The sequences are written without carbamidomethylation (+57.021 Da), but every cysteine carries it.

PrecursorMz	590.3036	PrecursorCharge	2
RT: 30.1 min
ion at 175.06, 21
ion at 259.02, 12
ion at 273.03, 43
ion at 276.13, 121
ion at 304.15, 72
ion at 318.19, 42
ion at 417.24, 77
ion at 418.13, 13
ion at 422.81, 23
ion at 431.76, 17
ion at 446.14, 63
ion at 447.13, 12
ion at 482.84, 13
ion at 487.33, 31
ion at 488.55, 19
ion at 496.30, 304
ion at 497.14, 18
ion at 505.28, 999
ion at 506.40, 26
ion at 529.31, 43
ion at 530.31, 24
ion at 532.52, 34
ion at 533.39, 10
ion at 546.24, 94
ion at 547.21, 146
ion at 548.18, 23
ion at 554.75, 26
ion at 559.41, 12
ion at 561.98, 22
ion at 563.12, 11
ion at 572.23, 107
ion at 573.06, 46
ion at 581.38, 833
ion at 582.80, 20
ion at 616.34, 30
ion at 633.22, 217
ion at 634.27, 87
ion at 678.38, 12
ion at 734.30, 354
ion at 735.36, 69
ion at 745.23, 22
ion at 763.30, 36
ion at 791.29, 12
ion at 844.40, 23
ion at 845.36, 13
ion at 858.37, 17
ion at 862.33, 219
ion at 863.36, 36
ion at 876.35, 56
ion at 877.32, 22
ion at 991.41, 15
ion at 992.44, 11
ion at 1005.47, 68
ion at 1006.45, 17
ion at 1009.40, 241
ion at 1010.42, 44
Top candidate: AVFQTSELER
Confidence in the match: 0.99
Formula: C51H82N14O18
Calculated monoisotopic mass: 1178.5932 Da
Precursor mass error: -0.4 ppm
Matched intensity: 83%
Bonds covered: 9 of 9
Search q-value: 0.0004
Neutral mass: 1178.593 Da
Residues the ladder does not order: none
Marked peaks:
175.06,y1
304.15,y2
417.24,y3
546.24,y4
633.22,y5
734.30,y6
862.33,y7
1009.40,y8
505.28,y8 2+
554.75,y9 2+
318.19,b3
446.14,b4
547.21,b5
634.27,b6
763.30,b7
876.35,b8
1005.47,b9
844.40,y7-H2O
496.30,y8-H2O 2+
745.23,b7-H2O
858.37,b8-H2O
581.38,prec-H2O 2+
447.13,b4 iso1
548.18,b5 iso1
863.36,y7 iso1
877.32,b8 iso1
1006.45,b9 iso1
1010.42,y8 iso1

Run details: Conditions of this sample: run type: standard; material: synthetic tryptic peptide pool. Fragmentation by CID; spectra measured on Orbitrap Fusion ETD. Expect fragment mass errors of up to 0.5 m/z. These are synthetic peptides, not a digest.